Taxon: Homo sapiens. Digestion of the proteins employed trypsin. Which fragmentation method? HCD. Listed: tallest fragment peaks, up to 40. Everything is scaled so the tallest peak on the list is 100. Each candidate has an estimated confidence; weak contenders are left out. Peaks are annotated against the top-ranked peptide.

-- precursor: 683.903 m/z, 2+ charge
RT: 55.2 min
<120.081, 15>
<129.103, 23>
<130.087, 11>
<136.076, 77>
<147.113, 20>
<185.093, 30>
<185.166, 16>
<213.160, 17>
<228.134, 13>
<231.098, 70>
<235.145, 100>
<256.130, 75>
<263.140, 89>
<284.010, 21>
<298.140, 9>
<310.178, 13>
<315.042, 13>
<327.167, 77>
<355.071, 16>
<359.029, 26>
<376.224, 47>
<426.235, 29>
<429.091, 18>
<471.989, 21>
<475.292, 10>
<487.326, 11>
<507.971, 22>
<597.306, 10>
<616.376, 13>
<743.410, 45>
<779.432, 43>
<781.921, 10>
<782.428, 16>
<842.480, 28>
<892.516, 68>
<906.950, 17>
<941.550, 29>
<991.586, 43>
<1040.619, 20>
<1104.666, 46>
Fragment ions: 147.113 [y(1) +K], 487.326 [y(4) +NLL], 779.432 [y(6) +YE], 892.516 [y(7) +I], 991.586 [y(8) +V], 1104.666 [y(9) +L], 263.140 [b(2) +YV], 376.224 [b(3) +L], 475.292 [b(4) +V], 129.103 [y(1)-H2O], 130.087 [y(1)-NH3], 235.145 [a(2)], 185.166 [internal VL-CO], 213.160 [internal VL], 228.134 [internal NL], 136.076 [Imm-Y]
First choice: YVLVIYENLLK, very high
Mods: none
Molecular formula: C67H107N13O17
Monoisotopic mass: 1365.7908 Da
Bonds covered: 6 of 10
Protein match: Bifunctional heparan sulfate N-deacetylase/N-sulfotransferase 2 (NDST2, P52849)
Protein positions: 135-145
Order not fixed by the main ion series: Y1-V2, Y6-E7, N8-L10